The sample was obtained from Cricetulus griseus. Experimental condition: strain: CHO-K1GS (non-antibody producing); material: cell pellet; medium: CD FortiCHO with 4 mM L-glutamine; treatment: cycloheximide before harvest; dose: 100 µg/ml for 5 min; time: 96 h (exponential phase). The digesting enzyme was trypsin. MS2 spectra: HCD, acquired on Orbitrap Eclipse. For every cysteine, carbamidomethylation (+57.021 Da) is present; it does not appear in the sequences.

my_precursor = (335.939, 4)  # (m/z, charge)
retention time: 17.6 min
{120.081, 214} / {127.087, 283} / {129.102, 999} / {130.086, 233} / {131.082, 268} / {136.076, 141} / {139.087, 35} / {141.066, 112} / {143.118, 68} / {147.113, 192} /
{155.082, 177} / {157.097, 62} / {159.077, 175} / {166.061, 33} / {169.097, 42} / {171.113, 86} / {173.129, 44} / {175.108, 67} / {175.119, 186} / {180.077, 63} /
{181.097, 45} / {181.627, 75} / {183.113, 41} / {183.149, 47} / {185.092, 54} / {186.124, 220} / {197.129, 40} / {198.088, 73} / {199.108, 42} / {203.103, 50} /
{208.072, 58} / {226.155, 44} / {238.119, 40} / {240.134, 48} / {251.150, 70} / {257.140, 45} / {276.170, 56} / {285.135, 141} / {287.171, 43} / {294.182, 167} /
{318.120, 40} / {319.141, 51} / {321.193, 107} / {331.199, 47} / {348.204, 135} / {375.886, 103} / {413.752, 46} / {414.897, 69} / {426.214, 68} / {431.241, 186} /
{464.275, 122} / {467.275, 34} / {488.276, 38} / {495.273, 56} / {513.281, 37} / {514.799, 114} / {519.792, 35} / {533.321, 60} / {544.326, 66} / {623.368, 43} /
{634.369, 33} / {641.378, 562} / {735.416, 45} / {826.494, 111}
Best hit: GTGPTTGKPLHFK
Posterior probability: 99%
Competing matches: none
PTMs: none
Elemental formula: C61H97N17O17
Share of listed intensity explained: 77%
Backbone bonds with an ion: 10 of 12
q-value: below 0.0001
Measured neutral mass: 1339.727 Da
Order not shown by the fragments: G1-T2, G7-K8
Ion assignments: 147.113 y(1)+, 294.182 y(2)+, 431.241 y(3)+, 544.326 y(4)+, 641.378 y(5)+, 321.193 y(5)++, 826.494 y(7)+, 413.752 y(7)++, 276.170 y(7)+++, 464.275 y(8)++, 514.799 y(9)++, 375.886 y(10)+++, 159.077 b(2)+, 129.102 y(1)-H2O+, 130.086 y(1)-NH3+, 141.066 b(2)-H2O+, 198.088 b(3)-H2O+, 131.082 a(2)+, 127.087 int GP-CO, 155.082 int GP, 171.113 int PT-CO, 175.108 int TT-CO, 181.097 int PT-H2O, 185.092 int TT-H2O, 186.124 int GK, 199.108 int PT, 203.103 int TT, 226.155 int KP, 251.150 int LH, 257.140 int HF-CO, 285.135 int HF, 287.171 int TGK, 348.204 int PLH, 495.273 int PLHF, 120.081 immonium F